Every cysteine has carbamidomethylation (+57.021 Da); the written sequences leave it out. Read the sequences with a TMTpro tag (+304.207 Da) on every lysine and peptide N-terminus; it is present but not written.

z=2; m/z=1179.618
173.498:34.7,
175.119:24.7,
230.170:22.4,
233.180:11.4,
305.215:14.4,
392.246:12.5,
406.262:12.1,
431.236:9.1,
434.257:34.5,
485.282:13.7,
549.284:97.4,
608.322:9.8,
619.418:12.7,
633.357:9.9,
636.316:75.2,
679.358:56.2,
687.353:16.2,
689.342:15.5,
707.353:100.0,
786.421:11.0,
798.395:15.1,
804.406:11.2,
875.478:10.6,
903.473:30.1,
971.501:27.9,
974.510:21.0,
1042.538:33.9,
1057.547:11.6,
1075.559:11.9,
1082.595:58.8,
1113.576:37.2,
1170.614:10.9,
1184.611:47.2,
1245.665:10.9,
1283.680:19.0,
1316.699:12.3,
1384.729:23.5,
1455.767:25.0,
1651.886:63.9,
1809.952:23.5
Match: EDSAPVATVAAAGQVQQQQR
Match probability: 99%
Modifications: only the fixed ones
Formula: C92[13C]7H165N29[15N]2O35
Theoretical neutral mass: 2357.2260 Da
Share of listed intensity explained: 83%
Bond coverage: 16 of 19
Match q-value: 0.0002
Order taken from the database: G13-Q14
Peak labels:
b4+	707.353
b2+	549.284
b3+	636.316
y16+	1651.886
a4+	679.358
y11+	1184.611
y10+	1113.576
b1+	434.257
y9+	1042.538
b6+	903.473
y8+	971.501
y14+	1455.767
y1+	175.119
y13+	1384.729
y18+	1809.952
b7+	974.510
y12+	1283.680
y5+	687.353
b4-H2O+	689.342
whole tag	305.215
b11+	1316.699
a1+	406.262
b8+	1075.559
b8-H2O+	1057.547
b5+	804.406
y6+	786.421
precursor-H2O++	1170.614
b10+	1245.665
a6+	875.478
a3+	608.322
y3+	431.236

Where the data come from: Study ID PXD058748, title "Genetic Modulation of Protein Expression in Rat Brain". This one is from Rattus norvegicus. The sample: material: whole brain. The sample was digested using trypsin. Mass spectrometer Orbitrap Fusion, fragmentation HCD.